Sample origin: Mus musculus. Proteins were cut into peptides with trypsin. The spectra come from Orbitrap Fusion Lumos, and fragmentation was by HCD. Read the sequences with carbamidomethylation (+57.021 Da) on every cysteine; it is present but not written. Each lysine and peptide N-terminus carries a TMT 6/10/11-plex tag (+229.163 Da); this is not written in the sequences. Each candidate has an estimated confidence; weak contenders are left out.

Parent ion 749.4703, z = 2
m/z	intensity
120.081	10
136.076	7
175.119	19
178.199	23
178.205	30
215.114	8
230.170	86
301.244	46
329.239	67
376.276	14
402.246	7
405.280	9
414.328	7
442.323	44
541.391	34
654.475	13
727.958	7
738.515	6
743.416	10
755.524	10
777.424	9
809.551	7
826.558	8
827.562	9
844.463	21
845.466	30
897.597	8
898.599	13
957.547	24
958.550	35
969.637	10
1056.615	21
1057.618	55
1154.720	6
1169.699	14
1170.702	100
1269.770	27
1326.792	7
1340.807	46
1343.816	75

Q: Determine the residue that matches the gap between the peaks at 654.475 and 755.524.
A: Taking the difference yields 101.049, in agreement with threonine (T), residue mass 101.048.

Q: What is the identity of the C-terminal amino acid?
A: Arginine, i.e. R.

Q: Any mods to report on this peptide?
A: No reportable modification.

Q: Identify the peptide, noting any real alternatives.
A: VIVLTAAAQGIGR
ID confidence: high

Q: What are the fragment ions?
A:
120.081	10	n/a
136.076	7	n/a
175.119	19	y1
178.199	23	n/a
178.205	30	n/a
215.114	8	y2-NH3
230.170	86	tag ion
301.244	46	a1
329.239	67	b1
376.276	14	n/a
402.246	7	y4
405.280	9	n/a
414.328	7	a2
442.323	44	b2
541.391	34	b3
654.475	13	b4
727.958	7	n/a
738.515	6	n/a
743.416	10	y8
755.524	10	b5
777.424	9	n/a
809.551	7	n/a
826.558	8	b6
827.562	9	n/a
844.463	21	y9
845.466	30	n/a
897.597	8	b7
898.599	13	n/a
957.547	24	y10
958.550	35	n/a
969.637	10	n/a
1056.615	21	y11
1057.618	55	n/a
1154.720	6	n/a
1169.699	14	y12
1170.702	100	n/a
1269.770	27	n/a
1326.792	7	n/a
1340.807	46	n/a
1343.816	75	n/a

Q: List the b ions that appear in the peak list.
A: b1, b2, b3, b4, b5, b6 and b7.

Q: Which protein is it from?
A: Dehydrogenase/reductase SDR family member 6 (Bdh2, Q8JZV9), residues 8 to 20.

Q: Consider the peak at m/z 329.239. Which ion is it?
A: Ion b1 is the peak at m/z 329.239: the first residue (V), charge 1+.